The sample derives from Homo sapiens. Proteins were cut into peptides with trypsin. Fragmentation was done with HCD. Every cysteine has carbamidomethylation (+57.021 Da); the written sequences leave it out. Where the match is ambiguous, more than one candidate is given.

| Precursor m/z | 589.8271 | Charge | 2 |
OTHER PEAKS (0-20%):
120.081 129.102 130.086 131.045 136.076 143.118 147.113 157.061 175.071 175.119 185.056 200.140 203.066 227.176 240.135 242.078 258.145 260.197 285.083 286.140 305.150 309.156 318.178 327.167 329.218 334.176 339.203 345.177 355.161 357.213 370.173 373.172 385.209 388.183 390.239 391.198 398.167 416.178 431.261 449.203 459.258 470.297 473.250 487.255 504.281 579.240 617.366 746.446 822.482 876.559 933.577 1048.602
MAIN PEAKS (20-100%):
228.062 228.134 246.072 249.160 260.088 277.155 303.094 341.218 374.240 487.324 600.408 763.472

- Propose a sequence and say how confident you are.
  (carb)-SDGIYIINLK (99%)

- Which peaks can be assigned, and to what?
  m/z 147.113: y1
m/z 260.197: y2
m/z 374.240: y3
m/z 487.324: y4
m/z 600.408: y5
m/z 763.472: y6
m/z 876.559: y7
m/z 933.577: y8
m/z 1048.602: y9
m/z 131.045: b1
m/z 246.072: b2
m/z 303.094: b3
m/z 416.178: b4
m/z 579.240: b5
m/z 129.102: y1-H2O
m/z 130.086: y1-NH3
m/z 357.213: y3-NH3
m/z 470.297: y4-NH3
m/z 746.446: y6-NH3
m/z 228.062: b2-H2O
m/z 285.083: b3-H2O
m/z 398.167: b4-H2O
m/z 388.183: a4
m/z 200.140: internal IN-CO
m/z 227.176: internal II
m/z 228.134: internal IN
m/z 249.160: internal IY-CO
m/z 277.155: internal IY
m/z 286.140: internal DGI
m/z 334.176: internal GIY
m/z 341.218: internal IIN
m/z 390.239: internal IYI
m/z 449.203: internal DGIY
m/z 504.281: internal YIIN
m/z 136.076: immonium Y

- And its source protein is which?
  Small ribosomal subunit protein uS2B (RPSA2, A0A8I5KQE6), residues 43 to 52 (not unique: other genes encoding it, 1).

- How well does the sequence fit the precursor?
  Since the calculated m/z is 589.8244, the error works out to +4.5 ppm.

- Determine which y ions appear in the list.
  y1, y2, y3, y4, y5, y6, y7, y8 and y9.

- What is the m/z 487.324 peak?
  Assignment for m/z 487.324: y4, i.e. the last 4 residues (INLK), charge 1+.